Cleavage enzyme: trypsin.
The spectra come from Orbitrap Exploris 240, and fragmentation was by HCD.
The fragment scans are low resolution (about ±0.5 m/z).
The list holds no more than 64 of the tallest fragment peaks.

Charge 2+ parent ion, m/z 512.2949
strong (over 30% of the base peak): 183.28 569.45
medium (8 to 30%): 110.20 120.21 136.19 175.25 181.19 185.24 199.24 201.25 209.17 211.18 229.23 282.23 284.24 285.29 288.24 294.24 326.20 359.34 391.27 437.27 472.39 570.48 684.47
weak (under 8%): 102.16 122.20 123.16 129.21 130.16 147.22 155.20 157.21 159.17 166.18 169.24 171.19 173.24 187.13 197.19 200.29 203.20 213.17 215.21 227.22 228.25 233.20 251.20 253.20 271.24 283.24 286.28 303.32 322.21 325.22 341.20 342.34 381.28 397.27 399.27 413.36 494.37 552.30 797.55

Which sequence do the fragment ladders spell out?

A precursor at m/z 512.2949 with charge 2+ means a neutral mass of 1022.575 Da.

The y ions, taken from the C-terminus, build up from water plus a proton (19.018):
y1 175.25: +156.23 = R
y2 288.24: +112.99 = L/I
y3 359.34: +71.10 = A
y4 472.39: +113.05 = L/I
y5 569.45: +97.06 = P
y6 684.47: +115.02 = D
y7 797.55: +113.08 = L/I
Mass difference, last y ion to MH+: 226.03 = a gap, perhaps E + P, or L/I + L/I

The b-ion series, read from the N-terminus, with a start of 1.007 (one proton):
b2 227.22: +226.21 = a gap, perhaps E + P, or L/I + L/I
b 552.30: +325.08 = an unassigned stretch

That gives [gap 226.21]LDPLALR; these steps do not settle the rest. L = Leu or Ile.

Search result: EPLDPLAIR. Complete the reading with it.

226.21 = EP (calculated 226.095)
Total: 1022.576 Da calculated, 1022.575 Da from the precursor.

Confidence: 0.99
Peak annotations:
102.16,a1
157.21,y1-H2O
175.25,y1
199.24,a2
209.17,b2-H2O
227.22,b2
271.24,y2-NH3
285.29,y5++
288.24,y2
322.21,b3-H2O
342.34,y3-NH3
359.34,y3
399.27,y7++
437.27,b4-H2O
472.39,y4
552.30,b5
569.45,y5
570.48,y5 isotope
684.47,y6
797.55,y7